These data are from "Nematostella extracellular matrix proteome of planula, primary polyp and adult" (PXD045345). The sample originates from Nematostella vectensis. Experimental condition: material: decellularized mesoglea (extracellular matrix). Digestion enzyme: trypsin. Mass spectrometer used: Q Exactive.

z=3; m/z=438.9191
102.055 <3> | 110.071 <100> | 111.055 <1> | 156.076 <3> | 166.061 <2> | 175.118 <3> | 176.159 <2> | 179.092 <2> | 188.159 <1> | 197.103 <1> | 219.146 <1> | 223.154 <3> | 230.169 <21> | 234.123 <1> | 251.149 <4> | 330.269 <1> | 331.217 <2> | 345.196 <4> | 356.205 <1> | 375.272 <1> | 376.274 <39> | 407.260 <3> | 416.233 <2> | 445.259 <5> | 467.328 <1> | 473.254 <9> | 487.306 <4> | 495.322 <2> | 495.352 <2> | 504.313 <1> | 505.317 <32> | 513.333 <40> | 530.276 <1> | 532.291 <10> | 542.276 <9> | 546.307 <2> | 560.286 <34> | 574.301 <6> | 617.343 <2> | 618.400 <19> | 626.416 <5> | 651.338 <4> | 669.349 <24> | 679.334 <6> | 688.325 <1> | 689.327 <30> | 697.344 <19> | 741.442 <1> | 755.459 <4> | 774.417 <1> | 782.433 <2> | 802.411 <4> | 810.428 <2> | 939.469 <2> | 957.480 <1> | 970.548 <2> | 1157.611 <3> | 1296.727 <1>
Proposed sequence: [+229.1629]-DAGSHLEK[+229.1629] - very strong, 99%
PTMs: a TMT 6/10/11-plex tag on the N-terminus and a TMT 6/10/11-plex tag on K8 | Formula: C51[13C]8H97N13[15N]2O18 | Monoisotopic mass: 1313.7345 Da | Precursor error: +0.7 ppm | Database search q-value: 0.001 | Species: Nematostella vectensis | Residues the ladder does not order: none
Fragment assignments:
110.071 → H immonium
376.274 → y1
560.286 → b4
505.317 → y2
669.349 → a5
230.169 → tag ion
618.400 → y3
697.344 → b5
532.291 → a4
542.276 → b4-H2O
473.254 → b3
679.334 → b5-H2O
445.259 → a3
251.149 → HL internal
345.196 → b1
755.459 → y4
487.306 → y2-H2O
102.055 → E immonium
223.154 → HL-CO internal
416.233 → b2
810.428 → b6
939.469 → b7
970.548 → y7
782.433 → a6